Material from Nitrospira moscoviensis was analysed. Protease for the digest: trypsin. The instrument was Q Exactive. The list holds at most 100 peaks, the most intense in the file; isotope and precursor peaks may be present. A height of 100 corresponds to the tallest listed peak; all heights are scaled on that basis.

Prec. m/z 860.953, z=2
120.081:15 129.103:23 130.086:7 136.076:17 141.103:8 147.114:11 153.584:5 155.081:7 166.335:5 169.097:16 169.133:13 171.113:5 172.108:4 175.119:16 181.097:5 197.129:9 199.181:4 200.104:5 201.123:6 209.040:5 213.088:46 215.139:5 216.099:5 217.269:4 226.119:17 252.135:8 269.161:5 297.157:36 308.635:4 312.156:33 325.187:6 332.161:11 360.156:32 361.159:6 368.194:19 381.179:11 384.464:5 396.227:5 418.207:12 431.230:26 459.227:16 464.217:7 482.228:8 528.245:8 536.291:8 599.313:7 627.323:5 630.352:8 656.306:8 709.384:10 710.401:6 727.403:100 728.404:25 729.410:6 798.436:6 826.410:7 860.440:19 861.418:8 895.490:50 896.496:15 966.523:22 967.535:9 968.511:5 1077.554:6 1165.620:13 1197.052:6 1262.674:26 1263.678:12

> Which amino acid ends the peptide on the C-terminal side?
K, that is, lysine.

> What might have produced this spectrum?
VPDFPAQAPAPPGETVK
Match confidence: near certain
Close rivals: none in contention

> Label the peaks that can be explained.
imm. F (120.081) | y1-18 (129.103) | y1-17 (130.086) | int PA-28 (141.103) | y1 (147.114) | int PG (155.081) | int PA (169.097) | a2 (169.133) | int AQ-28 (172.108) | b2 (197.129) | int AQ (200.104) | int TV (201.123) | int PD (213.088) | int PPG (252.135) | int PAQ (297.157) | b3 (312.156) | int PDF (360.156) | int PDF 13C (361.159) | int PAQA (368.194) | int PPGE (381.179) | a4 (431.230) | b4 (459.227) | int PPGET (482.228) | int PDFPA (528.245) | b6 (627.323) | y6 (630.352) | int PDFPAQ (656.306) | y7-18 (709.384) | y7 (727.403) | y7 13C (728.404) | y7 13C2 (729.410) | y8 (798.436) | b8 (826.410) | y9 (895.490) | y9 13C (896.496) | y10 (966.523) | y11-17 (1077.554) | y12 (1165.620) | y13 (1262.674) | y13 13C (1263.678)

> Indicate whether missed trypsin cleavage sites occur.
No site was missed.

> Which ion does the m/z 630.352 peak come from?
m/z 630.352 is assigned as y6, that is, the last 6 residues (PGETVK), charge 1+.

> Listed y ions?
y1, y6, y7, y8, y9, y10, y12 and y13.